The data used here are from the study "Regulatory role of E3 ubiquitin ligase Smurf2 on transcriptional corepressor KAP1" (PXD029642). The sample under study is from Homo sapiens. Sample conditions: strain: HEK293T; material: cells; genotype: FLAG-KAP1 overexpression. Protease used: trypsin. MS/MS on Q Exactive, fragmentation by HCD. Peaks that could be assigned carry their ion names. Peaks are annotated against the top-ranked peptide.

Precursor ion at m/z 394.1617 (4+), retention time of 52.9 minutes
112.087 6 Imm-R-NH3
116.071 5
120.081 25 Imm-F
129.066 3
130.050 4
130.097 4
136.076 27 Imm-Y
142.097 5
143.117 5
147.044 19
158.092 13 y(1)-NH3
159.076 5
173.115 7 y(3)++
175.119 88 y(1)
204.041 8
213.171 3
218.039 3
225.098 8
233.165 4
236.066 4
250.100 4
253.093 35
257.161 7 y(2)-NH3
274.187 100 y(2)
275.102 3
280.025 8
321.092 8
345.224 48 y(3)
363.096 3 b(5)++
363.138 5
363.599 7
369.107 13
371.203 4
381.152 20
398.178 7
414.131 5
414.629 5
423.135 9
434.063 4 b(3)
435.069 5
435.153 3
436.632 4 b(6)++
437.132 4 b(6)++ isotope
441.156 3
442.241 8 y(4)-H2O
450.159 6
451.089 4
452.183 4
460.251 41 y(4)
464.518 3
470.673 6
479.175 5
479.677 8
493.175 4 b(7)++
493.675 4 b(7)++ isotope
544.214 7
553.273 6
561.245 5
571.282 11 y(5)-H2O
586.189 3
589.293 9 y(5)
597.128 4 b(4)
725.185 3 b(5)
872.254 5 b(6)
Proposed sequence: DHQYQFLEDAVR and an iron(III) ion in place of three protons (+52.911 Da), position not fixed by the fragments (very likely)
Source protein: Transcription intermediary factor 1-beta (TRIM28, Q13263)
Position in protein: 239-250
Organism: Homo sapiens
Observed mass: 1572.618 Da